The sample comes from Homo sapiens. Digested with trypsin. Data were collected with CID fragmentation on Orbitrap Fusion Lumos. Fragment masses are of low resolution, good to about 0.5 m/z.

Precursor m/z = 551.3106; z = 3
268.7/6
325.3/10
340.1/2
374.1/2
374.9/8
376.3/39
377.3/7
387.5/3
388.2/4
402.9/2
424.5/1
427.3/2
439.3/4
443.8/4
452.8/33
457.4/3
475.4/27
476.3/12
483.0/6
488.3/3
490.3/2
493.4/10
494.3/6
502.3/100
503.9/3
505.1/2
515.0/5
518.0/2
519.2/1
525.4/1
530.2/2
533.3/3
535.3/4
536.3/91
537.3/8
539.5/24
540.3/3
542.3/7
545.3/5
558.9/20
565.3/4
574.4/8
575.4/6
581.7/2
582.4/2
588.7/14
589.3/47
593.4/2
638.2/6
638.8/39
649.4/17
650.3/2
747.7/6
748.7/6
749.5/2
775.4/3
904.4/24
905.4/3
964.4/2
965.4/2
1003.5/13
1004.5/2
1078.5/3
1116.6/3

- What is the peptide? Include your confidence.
  1. (+229.16)-M(+15.99)STPIEVLC(+57.02)K(+229.16), almost certain, 99%

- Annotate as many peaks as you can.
  502.3	b7(2+)
536.3	y2
376.3	y1
638.8	b9(2+) or y9(2+)
452.8	b6(2+)
904.4	b6
558.9	b8(2+)
649.4	y3
1003.5	b7
493.4	b7-18(2+)
325.3	y3(2+)
268.7	y2(2+)
565.3	b3
388.2	b5(2+)
439.3	y5(2+)
775.4	b5
905.4	b6 iso1
1116.6	b8
1004.5	b7 iso1
650.3	y3 iso1

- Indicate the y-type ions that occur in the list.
  y1, y2, y3 and y5.